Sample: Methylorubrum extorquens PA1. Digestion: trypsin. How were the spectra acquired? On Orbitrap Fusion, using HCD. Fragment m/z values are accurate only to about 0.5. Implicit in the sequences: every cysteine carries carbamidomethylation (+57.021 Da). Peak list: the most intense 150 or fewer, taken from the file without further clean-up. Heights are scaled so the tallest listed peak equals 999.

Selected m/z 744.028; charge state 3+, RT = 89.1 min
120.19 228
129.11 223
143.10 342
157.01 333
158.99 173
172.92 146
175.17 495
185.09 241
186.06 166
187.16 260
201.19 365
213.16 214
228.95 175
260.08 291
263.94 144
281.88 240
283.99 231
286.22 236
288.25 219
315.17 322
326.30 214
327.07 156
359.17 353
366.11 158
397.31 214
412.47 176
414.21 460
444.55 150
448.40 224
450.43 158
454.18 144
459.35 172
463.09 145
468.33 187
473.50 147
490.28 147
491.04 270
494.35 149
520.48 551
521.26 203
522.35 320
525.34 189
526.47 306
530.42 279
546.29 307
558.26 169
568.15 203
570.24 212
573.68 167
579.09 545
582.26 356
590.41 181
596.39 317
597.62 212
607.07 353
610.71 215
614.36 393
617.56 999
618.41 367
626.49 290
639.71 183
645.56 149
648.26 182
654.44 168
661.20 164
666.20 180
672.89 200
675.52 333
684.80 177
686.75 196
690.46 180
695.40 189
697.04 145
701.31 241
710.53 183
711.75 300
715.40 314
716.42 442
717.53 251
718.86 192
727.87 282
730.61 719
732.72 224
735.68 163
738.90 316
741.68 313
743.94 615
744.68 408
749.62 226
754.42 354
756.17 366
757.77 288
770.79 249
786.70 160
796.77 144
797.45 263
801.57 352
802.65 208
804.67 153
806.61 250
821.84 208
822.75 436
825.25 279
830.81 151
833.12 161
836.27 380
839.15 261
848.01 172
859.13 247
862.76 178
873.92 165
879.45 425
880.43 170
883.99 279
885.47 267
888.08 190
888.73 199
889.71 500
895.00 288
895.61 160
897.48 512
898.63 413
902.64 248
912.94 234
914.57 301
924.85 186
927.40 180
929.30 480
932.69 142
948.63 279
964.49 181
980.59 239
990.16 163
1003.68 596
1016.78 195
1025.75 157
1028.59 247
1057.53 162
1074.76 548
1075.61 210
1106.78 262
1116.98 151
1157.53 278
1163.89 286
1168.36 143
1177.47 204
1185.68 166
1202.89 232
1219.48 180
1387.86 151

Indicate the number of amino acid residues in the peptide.
Its length is 21 residues.

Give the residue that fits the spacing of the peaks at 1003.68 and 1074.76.
Observed difference: 71.08. Matching residue: alanine (A). Residue mass: 71.04.

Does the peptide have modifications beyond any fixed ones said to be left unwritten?
No, none.

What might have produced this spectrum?
1. APDLQADGEMQADSALSELIR (0.99)

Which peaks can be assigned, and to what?
mz,ion
617.56,y5
730.61,y6
1003.68,y9
1074.76,y10
579.09,b11(2+)
897.48,b9
175.17,y1
614.36,b12(2+)
618.41,y5+i
801.57,y7
596.39,b6
715.40,b14(2+)
530.42,y4
1028.59,b10 or b20(2+)
288.25,y2
397.31,b4
1075.61,y10+i
802.65,y7+i
888.73,y8
525.34,b5